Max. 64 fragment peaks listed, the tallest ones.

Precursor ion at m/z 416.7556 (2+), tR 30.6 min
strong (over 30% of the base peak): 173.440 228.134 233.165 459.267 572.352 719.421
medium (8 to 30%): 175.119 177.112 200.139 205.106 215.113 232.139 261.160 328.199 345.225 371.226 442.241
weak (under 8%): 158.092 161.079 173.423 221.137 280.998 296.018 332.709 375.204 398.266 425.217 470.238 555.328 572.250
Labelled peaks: y1 +R at 175.119, y2 +G at 232.139, y3 +I at 345.225, y4 +N at 459.267, y5 +I at 572.352, y6 +F at 719.421, b2 +LF at 261.160, y1-NH3 at 158.092, y2-NH3 at 215.113, y3-NH3 at 328.199, y4-NH3 at 442.241, y5-NH3 at 555.328, a2 at 233.165, internal IN-CO at 200.139, internal IN at 228.134, internal FIN at 375.204
Leading candidate: LFINIGR (prob. 0.99)
Modifications: none
Mass error: -0.0 ppm
Share of listed intensity explained: 77%
Bonds covered: 6 of 6
Source protein: ATP-dependent RNA helicase CshA (CD630_07610, Q189V7)
Organism: Clostridioides difficile
Precursor neutral mass: 831.497 Da
Residues whose order the peaks leave open: none

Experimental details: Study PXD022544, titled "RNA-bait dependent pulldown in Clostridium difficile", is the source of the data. The sample under study is from Clostridioides difficile 630. Recorded for this sample: strain: 630; material: cell lysate; extract: RNA-bait pull-down eluate (streptavidin beads). Proteolysis: trypsin. Acquisition details: instrument Orbitrap Fusion, fragmentation HCD.